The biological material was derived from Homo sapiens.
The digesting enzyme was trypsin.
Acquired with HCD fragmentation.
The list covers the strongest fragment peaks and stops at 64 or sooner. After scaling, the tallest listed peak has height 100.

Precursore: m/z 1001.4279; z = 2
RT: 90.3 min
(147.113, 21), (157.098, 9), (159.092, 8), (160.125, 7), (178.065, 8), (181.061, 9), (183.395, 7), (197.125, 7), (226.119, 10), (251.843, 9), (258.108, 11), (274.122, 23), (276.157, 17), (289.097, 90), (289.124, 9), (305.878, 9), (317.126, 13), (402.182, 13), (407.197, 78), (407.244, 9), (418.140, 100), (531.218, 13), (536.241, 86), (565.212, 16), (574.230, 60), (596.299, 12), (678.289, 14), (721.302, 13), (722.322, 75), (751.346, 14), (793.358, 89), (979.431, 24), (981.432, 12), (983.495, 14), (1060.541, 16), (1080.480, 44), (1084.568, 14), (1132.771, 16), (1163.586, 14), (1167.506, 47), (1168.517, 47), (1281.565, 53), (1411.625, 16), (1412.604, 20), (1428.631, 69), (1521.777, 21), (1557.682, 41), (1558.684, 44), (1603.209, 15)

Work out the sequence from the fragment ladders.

For precursor m/z 1001.4279 and charge 2+: neutral mass 2000.841 Da.

Start at 19.018 (water plus a proton) and follow the y series from the C-terminus:
y1 147.113: +128.095 = K
y2 276.157: +129.044 = E
y3 407.197: +131.040 = M
y4 536.241: +129.044 = E
y5 722.322: +186.081 = W
y6 793.358: +71.036 = A
y7 979.431: +186.073 = W
y8 1080.480: +101.049 = T
y9 1167.506: +87.026 = S
y10 1281.565: +114.059 = N
y11 1428.631: +147.066 = F
y12 1557.682: +129.051 = E
MH+ - last y ion: 444.17 = residues not identified by this step

Reading the b ions from the N-terminus, with a proton (1.007) as the start:
b 157.098: +156.091 = a mass that would fit R, or G + V
b 317.126: +160.028 = C(+57.02)
b 574.230: +257.104 = a mass that would fit A + W, or E + Q
b 721.302: +147.072 = F

Between the cleavages of b 317.126 and y 1557.682, by the precursor mass: 128.05 = Q

Sequence with mass gaps: <gap 156.091>C[Carbamidomethyl]QEFNSTWAWEMEK.

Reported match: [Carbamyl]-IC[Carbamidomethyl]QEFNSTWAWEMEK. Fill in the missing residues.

The gap of 156.091 is [Carbamyl]-I, calculated 156.090.
The whole peptide comes to 2000.840 Da, against 2000.841 measured.

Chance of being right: 99%
Assigned peaks: 147.113 [y1], 276.157 [y2], 407.197 [y3], 536.241 [y4], 722.322 [y5], 793.358 [y6], 979.431 [y7], 1080.480 [y8], 1167.506 [y9], 1281.565 [y10], 1428.631 [y11], 1557.682 [y12], 157.098 [b1], 317.126 [b2], 574.230 [b4], 721.302 [b5], 1411.625 [y11-NH3], 258.108 [int(QE)], 289.097 [int(C[Carbamidomethyl]Q)], 418.140 [int(C[Carbamidomethyl]QE)], 565.212 [int(C[Carbamidomethyl]QEF)], 159.092 [immonium W], 1168.517 [y9 isotope], 1558.684 [y12 isotope]